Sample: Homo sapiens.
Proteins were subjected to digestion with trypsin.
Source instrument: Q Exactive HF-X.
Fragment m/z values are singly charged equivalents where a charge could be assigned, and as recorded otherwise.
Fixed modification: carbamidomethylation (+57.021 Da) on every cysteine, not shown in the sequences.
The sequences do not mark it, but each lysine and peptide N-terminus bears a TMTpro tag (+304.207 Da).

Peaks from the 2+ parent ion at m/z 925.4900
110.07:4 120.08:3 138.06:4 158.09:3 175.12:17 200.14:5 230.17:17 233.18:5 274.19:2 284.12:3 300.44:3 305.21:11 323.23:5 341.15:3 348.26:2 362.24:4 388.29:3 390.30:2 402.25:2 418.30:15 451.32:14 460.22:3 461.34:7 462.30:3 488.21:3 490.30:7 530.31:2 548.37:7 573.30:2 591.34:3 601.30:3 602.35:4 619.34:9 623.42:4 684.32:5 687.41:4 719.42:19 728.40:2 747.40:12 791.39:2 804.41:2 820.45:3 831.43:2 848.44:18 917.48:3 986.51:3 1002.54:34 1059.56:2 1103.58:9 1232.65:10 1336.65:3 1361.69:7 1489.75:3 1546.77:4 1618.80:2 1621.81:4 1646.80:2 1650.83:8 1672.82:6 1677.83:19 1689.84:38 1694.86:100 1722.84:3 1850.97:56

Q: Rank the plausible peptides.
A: GQEQTPGEGFIQVR
Confidence in the match: firm
Other candidates: none

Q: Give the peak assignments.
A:
120.08 → imm F
158.09 → y1-NH3
175.12 → y1
274.19 → y2
284.12 → internal PGE
305.21 → tag ion
341.15 → internal PGEG
362.24 → b1
402.25 → y3
462.30 → a2
488.21 → internal PGEGF
490.30 → b2
591.34 → a3
601.30 → internal PGEGFI
619.34 → b3
719.42 → y6
747.40 → b4
820.45 → a5
831.43 → y7-NH3
848.44 → b5
1002.54 → y9
1103.58 → y10